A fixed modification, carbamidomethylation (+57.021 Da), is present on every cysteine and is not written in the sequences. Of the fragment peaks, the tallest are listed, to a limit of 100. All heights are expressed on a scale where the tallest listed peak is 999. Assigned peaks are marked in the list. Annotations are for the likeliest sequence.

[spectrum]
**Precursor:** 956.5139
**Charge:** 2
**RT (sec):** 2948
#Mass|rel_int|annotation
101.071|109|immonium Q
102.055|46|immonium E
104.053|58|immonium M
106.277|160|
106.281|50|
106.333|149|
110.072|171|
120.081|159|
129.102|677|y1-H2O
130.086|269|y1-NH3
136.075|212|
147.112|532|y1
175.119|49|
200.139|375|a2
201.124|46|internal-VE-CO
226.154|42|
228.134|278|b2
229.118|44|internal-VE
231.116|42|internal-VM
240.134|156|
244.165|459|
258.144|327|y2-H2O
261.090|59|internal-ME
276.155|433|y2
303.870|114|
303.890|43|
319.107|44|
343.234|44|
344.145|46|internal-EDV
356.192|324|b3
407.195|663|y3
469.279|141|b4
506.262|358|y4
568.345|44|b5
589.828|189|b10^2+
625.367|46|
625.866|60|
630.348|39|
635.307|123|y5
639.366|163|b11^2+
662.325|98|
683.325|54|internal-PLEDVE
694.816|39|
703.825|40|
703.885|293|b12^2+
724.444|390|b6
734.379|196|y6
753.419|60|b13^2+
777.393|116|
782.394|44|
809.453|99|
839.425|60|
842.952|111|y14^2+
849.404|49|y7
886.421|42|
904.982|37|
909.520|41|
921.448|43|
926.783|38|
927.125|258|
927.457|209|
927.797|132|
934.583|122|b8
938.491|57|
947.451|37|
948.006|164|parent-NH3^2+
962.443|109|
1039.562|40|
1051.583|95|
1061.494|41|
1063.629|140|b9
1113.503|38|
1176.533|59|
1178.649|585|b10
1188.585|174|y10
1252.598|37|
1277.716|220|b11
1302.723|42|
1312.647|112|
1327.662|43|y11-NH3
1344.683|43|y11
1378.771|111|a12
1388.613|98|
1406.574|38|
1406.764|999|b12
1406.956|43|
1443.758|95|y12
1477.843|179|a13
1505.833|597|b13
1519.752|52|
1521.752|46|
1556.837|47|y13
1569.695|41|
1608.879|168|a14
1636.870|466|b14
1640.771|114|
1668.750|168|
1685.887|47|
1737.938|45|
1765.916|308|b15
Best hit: NIQIVRPLEDVEVMEK, 99%
PTMs: none | Molecular formula: C83H142N22O27S | Calculated mass: 1911.0135 Da | Precursor error: -0.2 ppm | Matched intensity: 70% | Backbone bonds with an ion: 13 of 15 | From protein: Isoform 7 of Obscurin (OBSCN, Q5VST9-7) | Protein positions: 2629-2644 | Species: Homo sapiens | Precursor neutral mass: 1911.013 Da | Residues the ladder does not order: N1-I2, P7-L8

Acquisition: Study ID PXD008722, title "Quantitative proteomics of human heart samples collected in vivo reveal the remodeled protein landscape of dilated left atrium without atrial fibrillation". Sample from Homo sapiens. Sample conditions: material: right atrium biopsy; clinical group: mitral valve regurgitation; fraction: 9. Enzyme: trypsin. Note that the data were acquired on Q Exactive with HCD fragmentation.